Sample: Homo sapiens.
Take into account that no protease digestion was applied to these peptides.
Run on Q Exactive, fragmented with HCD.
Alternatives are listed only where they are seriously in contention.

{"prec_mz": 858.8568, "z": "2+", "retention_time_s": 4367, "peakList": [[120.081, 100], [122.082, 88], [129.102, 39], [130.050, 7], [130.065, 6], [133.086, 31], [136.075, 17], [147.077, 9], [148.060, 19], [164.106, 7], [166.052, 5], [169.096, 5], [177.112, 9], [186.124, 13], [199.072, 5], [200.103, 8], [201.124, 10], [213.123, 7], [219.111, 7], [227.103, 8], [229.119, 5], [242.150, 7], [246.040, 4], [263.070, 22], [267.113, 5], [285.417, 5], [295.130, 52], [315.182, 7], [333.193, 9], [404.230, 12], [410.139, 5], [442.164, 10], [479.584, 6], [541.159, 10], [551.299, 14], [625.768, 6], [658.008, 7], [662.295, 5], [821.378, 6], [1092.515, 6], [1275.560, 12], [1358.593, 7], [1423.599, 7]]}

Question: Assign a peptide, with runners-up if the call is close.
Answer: GKFAFTTEDYDM[+15.9949]FE - confident

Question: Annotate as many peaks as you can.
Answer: {"y1": 148.060, "y2": 295.130, "y3": 442.164, "b2": 186.124, "b3": 333.193, "b4": 404.230, "b5": 551.299, "b11": 1275.560, "y1-H2O": 130.050, "b2-NH3": 169.096, "b3-H2O": 315.182, "b12-CH4SO": 1358.593, "int FA": 219.111, "int DM[+15.9949]": 263.070, "int DM[+15.9949]F": 410.139, "int DYDM[+15.9949]": 541.159, "Imm-F": 120.081, "Imm-Y": 136.075}

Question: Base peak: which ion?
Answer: The signal at m/z 120.081 corresponds to Imm-F, namely the immonium ion of phenylalanine.